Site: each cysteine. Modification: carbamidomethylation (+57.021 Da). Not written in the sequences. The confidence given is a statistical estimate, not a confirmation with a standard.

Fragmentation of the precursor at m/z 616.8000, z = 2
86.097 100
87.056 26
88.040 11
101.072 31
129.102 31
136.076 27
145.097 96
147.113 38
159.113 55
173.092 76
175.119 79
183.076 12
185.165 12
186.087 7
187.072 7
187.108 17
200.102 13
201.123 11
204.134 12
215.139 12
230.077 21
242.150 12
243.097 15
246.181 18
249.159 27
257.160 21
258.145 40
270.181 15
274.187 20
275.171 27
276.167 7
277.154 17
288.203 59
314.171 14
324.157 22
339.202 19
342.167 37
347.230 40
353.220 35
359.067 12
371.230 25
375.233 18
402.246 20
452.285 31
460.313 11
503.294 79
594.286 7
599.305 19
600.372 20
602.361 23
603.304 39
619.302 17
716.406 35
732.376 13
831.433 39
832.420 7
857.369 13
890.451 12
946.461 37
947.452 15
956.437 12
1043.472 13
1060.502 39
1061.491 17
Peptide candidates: {"TANDDNVTQVR": 0.99}
Modifications: none; Molecular formula: C48H81N17O21; Calculated mass: 1231.5793 Da; Bond coverage: 9 of 10; Precursor neutral mass: 1231.585 Da; Order not shown by the fragments: T1-A2
Interpreted peaks: y1 at 175.119; y2 at 274.187; y3 at 402.246; y4 at 503.294; y5 at 602.361; y6 at 716.406; y7 at 831.433; y8 at 946.461; y9 at 1060.502; b2 at 173.092; y2-NH3 at 257.160; y9-NH3 at 1043.472; a2 at 145.097; immonium N at 87.056; immonium D at 88.040; immonium Q at 101.072

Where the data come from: The origin of the sample is Homo sapiens. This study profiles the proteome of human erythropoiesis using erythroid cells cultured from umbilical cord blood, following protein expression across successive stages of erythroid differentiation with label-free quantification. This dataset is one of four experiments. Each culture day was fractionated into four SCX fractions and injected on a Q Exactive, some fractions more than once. Fragmentation was carried out by HCD.